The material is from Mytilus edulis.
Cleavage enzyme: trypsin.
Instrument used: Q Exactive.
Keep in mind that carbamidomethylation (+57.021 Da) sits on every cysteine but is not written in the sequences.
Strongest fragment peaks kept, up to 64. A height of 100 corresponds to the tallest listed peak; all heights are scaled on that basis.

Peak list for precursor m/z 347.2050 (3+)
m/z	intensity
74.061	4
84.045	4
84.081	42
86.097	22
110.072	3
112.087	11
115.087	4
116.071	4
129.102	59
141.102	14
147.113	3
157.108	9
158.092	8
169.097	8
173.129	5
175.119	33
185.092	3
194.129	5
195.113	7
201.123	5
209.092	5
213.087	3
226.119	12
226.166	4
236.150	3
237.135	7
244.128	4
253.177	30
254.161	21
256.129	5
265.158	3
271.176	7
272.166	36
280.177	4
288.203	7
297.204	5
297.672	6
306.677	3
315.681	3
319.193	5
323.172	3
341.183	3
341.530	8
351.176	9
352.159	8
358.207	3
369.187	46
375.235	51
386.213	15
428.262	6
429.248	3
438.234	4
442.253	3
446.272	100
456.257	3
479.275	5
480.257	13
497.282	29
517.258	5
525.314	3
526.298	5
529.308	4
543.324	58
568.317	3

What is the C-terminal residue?
R (arginine).

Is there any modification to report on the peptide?
No.

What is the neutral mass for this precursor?
1038.593 Da, from (m/z − 1.00728) × 3.

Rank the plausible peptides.
RPDKPASLR
How sure: confident
Next best: none

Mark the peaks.
- y1, 175.119
- y2, 288.203
- y3, 375.235
- y4, 446.272
- y5, 543.324
- y5²⁺, 272.166
- y8²⁺, 442.253
- b2, 254.161
- b3, 369.187
- b4, 497.282
- b5²⁺, 297.672
- y1-H2O, 157.108
- y1-NH3, 158.092
- y2-NH3, 271.176
- y3-NH3, 358.207
- y4-H2O, 428.262
- y4-NH3, 429.248
- y5-H2O, 525.314
- y5-NH3, 526.298
- b2-H2O, 236.150
- b2-NH3, 237.135
- b3-H2O, 351.176
- b3-NH3, 352.159
- b4-H2O, 479.275
- b4-NH3, 480.257
- a2, 226.166
- precursor-NH3³⁺, 341.530
- int PA-CO, 141.102
- int PA, 169.097
- int SL-CO, 173.129
- int PD-CO, 185.092
- int SL, 201.123
- int PD, 213.087
- int DK, 244.128
- int PAS, 256.129
- int PDK, 341.183
- int PDKP, 438.234
- imm. K-NH3, 84.081
- imm. L/I, 86.097
- imm. R-NH3, 112.087

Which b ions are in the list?
b2, b3, b4 and b5.

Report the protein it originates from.
1,4-alpha-glucan branching enzyme (MEDL_23370, A0A8S3RKR2), residues 177 to 185.

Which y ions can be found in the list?
y1, y2, y3, y4, y5 and y8.

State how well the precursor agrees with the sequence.
The expected m/z is 347.2051, making the error -0.2 ppm.